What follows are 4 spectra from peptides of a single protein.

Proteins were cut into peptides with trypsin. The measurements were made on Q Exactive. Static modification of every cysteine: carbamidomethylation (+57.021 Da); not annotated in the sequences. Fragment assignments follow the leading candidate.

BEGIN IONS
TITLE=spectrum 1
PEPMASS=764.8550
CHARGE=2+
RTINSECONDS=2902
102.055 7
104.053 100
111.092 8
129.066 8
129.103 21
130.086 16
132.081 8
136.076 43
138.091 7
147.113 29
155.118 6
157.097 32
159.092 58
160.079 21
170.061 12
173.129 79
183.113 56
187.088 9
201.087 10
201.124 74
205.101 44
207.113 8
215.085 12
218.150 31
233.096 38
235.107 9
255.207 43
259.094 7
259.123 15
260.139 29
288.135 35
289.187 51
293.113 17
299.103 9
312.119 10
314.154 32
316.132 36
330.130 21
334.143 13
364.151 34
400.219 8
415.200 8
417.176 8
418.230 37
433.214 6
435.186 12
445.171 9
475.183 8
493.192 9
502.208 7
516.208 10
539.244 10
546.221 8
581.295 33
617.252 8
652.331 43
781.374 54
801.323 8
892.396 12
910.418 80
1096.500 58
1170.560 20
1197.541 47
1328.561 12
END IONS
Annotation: 102.055 -> imm. E; 104.053 -> imm. M; 129.103 -> y1-H2O; 130.086 -> y1-NH3; 136.076 -> imm. Y; 147.113 -> y1; 159.092 -> imm. W; 173.129 -> a2; 183.113 -> b2-H2O; 201.087 -> int(EA); 201.124 -> b2; 205.101 -> int(TM-CO); 207.113 -> int(AY-CO); 215.085 -> int(TM-H2O); 218.150 -> y2; 233.096 -> int(TM); 235.107 -> int(AY); 259.094 -> int(EE); 260.139 -> int(TW-CO); 288.135 -> int(TW); 289.187 -> y3; 293.113 -> int(YE); 312.119 -> int(EEA-H2O); 314.154 -> b3-H2O; 316.132 -> int(WE); 330.130 -> int(EEA); 334.143 -> int(TMT); 364.151 -> int(EAY); 400.219 -> y4-H2O; 415.200 -> b4-H2O; 417.176 -> int(TWE); 418.230 -> y4; 433.214 -> b4; 435.186 -> int(AYEA); 445.171 -> int(WEE); 493.192 -> int(EEAY); 516.208 -> int(WEEA); 546.221 -> int(TWEE); 581.295 -> y5; 652.331 -> y6; 781.374 -> y7; 892.396 -> y8-H2O; 910.418 -> y8; 1096.500 -> y9; 1197.541 -> y10
Best candidate: VTMTWEEAYEAAK, high

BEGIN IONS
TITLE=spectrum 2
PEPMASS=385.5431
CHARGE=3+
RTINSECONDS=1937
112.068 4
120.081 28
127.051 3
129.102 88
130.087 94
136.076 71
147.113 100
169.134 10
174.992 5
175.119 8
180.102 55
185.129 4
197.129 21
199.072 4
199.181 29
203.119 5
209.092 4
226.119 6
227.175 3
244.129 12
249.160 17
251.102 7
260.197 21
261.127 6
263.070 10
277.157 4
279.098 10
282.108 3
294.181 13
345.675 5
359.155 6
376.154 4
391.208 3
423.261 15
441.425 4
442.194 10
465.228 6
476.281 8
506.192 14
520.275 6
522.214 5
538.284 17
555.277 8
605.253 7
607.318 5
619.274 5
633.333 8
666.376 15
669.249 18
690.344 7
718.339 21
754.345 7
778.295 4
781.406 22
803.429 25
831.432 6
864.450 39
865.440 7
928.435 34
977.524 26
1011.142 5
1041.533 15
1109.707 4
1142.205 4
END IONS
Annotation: 129.102 -> y1-H2O; 130.087 -> y1-NH3; 136.076 -> imm. Y; 147.113 -> y1; 199.181 -> a2; 227.175 -> b2; 244.129 -> int(DK); 249.160 -> int(YI-CO); 251.102 -> int(DY-CO); 260.197 -> y2; 261.127 -> int(LM[Oxidation]); 263.070 -> int(M[Oxidation]D); 277.157 -> int(YI); 279.098 -> int(DY); 359.155 -> int(DKD); 376.154 -> int(LM[Oxidation]D); 391.208 -> y6 2+; 423.261 -> y3; 506.192 -> int(M[Oxidation]DKD); 520.275 -> y4-H2O; 538.284 -> y4; 666.376 -> y5; 781.406 -> y6; 864.450 -> y7-CH4SO; 928.435 -> y7; 977.524 -> y8-CH4SO; 1041.533 -> y8
Best candidate: LLM[Oxidation]DKDYIK, high

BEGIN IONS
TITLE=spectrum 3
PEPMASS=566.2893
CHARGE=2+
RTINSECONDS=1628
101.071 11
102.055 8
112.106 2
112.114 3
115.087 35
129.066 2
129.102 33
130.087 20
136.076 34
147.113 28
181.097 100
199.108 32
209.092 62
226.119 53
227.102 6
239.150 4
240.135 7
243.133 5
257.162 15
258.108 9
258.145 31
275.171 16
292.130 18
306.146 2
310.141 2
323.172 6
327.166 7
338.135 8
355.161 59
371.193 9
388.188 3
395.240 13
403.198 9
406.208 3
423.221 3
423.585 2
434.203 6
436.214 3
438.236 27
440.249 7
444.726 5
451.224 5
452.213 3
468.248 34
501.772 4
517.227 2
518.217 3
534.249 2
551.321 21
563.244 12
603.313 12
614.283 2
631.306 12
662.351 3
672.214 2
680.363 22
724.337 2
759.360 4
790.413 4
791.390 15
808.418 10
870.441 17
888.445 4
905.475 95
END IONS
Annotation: 101.071 -> imm. Q; 102.055 -> a1; 129.102 -> y1-H2O; 130.087 -> y1-NH3; 136.076 -> imm. Y; 147.113 -> y1; 199.108 -> a2; 209.092 -> b2-H2O; 226.119 -> int(PQ); 227.102 -> b2; 243.133 -> int(EL); 257.162 -> y2-H2O; 258.108 -> int(QE); 258.145 -> y2-NH3; 275.171 -> y2; 292.130 -> int(YQ); 306.146 -> b3-H2O; 323.172 -> int(PPQ); 355.161 -> int(PQE); 371.193 -> int(QEL); 434.203 -> b4-H2O; 438.236 -> y3; 444.726 -> y7-NH3 2+; 452.213 -> b4; 468.248 -> int(PQEL); 501.772 -> y8 2+; 551.321 -> y4; 563.244 -> b5-H2O; 631.306 -> int(PQELY); 662.351 -> y5-H2O; 680.363 -> y5; 790.413 -> y6-H2O; 791.390 -> y6-NH3; 808.418 -> y6; 888.445 -> y7-NH3; 905.475 -> y7
Best candidate: EPPQELYQK, high

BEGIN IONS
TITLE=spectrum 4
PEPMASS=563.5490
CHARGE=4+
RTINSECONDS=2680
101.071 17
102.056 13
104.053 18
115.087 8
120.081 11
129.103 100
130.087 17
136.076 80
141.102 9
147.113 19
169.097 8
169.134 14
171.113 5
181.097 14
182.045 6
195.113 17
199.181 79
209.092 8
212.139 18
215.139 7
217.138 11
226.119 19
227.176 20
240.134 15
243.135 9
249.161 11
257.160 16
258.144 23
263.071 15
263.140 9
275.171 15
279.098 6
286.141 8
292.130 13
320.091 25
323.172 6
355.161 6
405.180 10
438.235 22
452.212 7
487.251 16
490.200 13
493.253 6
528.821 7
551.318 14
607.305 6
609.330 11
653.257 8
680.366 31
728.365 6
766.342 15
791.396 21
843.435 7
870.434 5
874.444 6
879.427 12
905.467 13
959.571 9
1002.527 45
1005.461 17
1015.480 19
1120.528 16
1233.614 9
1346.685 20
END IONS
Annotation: 101.071 -> imm. Q; 102.056 -> imm. E; 104.053 -> imm. M; 129.103 -> y1-H2O; 130.087 -> y1-NH3; 136.076 -> imm. Y; 147.113 -> y1; 195.113 -> int(PP); 199.181 -> a2; 215.139 -> int(EL-CO); 226.119 -> int(PQ); 227.176 -> b2; 243.135 -> int(EL); 257.160 -> y2-H2O; 258.144 -> y2-NH3; 275.171 -> y2; 279.098 -> int(DY); 292.130 -> int(YQ); 323.172 -> int(PPQ); 355.161 -> int(PQE); 438.235 -> y3; 452.212 -> int(EPPQ); 490.200 -> int(MDKD); 493.253 -> y8-NH3 2+; 551.318 -> y4; 680.366 -> y5; 728.365 -> int(PPQELY); 791.396 -> y6-NH3; 879.427 -> b7; 905.467 -> y7; 1002.527 -> y8
Best candidate: LLMDKDYIKEPPQELYQK, high

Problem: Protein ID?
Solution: Malate dehydrogenase (TPE_1890, S6A8T0, Treponema pedis).

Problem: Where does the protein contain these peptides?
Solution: VTMTWEEAYEAAK (443-455), LLMDKDYIK (467-475), LLMDKDYIKEPPQELYQK (467-484), EPPQELYQK (476-484).

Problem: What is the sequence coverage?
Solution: In residues: 31 of 498, or 6%.